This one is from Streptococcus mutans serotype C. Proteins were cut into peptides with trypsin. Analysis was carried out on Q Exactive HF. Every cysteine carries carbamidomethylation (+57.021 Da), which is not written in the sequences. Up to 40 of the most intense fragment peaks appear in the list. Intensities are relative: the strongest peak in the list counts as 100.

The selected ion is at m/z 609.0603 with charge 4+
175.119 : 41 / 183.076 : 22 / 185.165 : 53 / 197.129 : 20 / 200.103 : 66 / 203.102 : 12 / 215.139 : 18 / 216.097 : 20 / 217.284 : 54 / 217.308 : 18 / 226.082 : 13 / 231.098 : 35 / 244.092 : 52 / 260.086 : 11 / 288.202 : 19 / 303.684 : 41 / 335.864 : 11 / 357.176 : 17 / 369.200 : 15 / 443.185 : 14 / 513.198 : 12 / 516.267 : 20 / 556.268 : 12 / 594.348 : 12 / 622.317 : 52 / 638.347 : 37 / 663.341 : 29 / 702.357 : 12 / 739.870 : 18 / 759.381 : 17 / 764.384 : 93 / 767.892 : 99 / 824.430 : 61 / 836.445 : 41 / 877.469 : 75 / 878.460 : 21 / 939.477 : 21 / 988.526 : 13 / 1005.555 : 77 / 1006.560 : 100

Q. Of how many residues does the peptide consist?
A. Residues: 22.

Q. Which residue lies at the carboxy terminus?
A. R, arginine.

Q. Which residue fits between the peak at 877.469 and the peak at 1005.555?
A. The difference is 128.086, which corresponds to lysine (K), residue mass 128.095.

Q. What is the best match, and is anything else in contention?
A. AQNELTEIGSDNGVKITFFHGR - 0.99

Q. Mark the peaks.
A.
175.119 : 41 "y1" / 183.076 : 22 "b2-NH3" / 185.165 : 53 "unassigned" / 197.129 : 20 "internal-LT-H2O" / 200.103 : 66 "b2" / 203.102 : 12 "internal-TE-CO" / 215.139 : 18 "internal-LT" / 216.097 : 20 "internal-NE-CO" / 217.284 : 54 "unassigned" / 217.308 : 18 "unassigned" / 226.082 : 13 "internal-NE-H2O" / 231.098 : 35 "internal-TE" / 244.092 : 52 "internal-NE" / 260.086 : 11 "internal-GSD" / 288.202 : 19 "unassigned" / 303.684 : 41 "unassigned" / 335.864 : 11 "y8³⁺" / 357.176 : 17 "internal-NEL" / 369.200 : 15 "y3" / 443.185 : 14 "b4" / 513.198 : 12 "unassigned" / 516.267 : 20 "y4" / 556.268 : 12 "b5" / 594.348 : 12 "unassigned" / 622.317 : 52 "unassigned" / 638.347 : 37 "y11²⁺" / 663.341 : 29 "y5" / 702.357 : 12 "unassigned" / 739.870 : 18 "unassigned" / 759.381 : 17 "y14-NH3²⁺" / 764.384 : 93 "y6" / 767.892 : 99 "y14²⁺" / 824.430 : 61 "y15²⁺" / 836.445 : 41 "unassigned" / 877.469 : 75 "y7" / 878.460 : 21 "unassigned" / 939.477 : 21 "y17²⁺" / 988.526 : 13 "y8-NH3" / 1005.555 : 77 "y8" / 1006.560 : 100 "unassigned"